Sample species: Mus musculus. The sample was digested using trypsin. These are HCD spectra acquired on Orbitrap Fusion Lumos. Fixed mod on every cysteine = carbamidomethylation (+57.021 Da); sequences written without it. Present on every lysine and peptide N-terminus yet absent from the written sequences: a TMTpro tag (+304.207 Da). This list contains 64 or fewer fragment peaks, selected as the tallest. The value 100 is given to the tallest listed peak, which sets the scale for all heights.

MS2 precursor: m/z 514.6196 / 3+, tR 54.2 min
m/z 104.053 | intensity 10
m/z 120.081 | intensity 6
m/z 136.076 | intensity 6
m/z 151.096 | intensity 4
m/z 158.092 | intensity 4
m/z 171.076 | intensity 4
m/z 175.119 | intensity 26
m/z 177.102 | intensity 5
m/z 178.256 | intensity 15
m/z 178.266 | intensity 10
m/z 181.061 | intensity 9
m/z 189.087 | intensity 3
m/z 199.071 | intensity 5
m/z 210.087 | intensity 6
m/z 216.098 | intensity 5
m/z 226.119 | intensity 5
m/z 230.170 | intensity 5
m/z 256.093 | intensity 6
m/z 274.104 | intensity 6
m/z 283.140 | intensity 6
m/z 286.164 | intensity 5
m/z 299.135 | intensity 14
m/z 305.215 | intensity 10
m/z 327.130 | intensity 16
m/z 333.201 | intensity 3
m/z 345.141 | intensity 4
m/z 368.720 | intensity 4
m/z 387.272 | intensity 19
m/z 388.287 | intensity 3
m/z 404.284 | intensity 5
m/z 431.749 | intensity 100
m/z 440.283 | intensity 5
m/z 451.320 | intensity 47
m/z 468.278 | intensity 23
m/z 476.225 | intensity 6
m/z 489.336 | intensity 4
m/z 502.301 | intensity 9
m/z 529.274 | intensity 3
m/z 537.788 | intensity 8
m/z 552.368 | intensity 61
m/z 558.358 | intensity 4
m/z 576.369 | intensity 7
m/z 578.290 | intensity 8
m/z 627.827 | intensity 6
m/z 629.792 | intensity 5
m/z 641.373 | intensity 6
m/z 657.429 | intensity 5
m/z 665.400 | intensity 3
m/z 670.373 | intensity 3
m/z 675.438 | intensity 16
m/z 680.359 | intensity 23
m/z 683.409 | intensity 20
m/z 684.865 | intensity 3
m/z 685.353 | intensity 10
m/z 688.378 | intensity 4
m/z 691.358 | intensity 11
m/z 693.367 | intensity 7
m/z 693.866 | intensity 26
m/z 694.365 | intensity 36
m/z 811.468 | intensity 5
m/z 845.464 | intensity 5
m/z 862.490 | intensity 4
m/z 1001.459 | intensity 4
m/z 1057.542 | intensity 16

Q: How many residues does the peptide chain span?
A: It has 10 residues.

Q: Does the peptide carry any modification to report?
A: Yes. On the peptide: deamidation on N3.

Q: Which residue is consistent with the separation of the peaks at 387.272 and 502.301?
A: It works out to 115.029, which fits aspartate (D) (residue mass 115.027).

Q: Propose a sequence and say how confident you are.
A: YPN[Deamidated]GFRDVLR (confident)

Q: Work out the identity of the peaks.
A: immonium F = 120.08, immonium Y = 136.08, y1-NH3 = 158.09, y1 = 175.12, intact tag = 305.22, y3 = 387.27, y7 2+ = 431.75, a1 = 440.28, b1 = 468.28, internal N[Deamidated]GFR = 476.23, y4 = 502.30, y9-NH3 2+ = 529.27, y9 2+ = 537.79, b7 2+ = 578.29, b8 2+ = 627.83, y5-NH3 = 641.37, b3 = 680.36, y7-NH3 = 845.46, y7 = 862.49, y9-NH3 = 1057.54

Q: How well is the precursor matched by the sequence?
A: Using the theoretical m/z of 514.6180, one obtains an error of +3.0 ppm.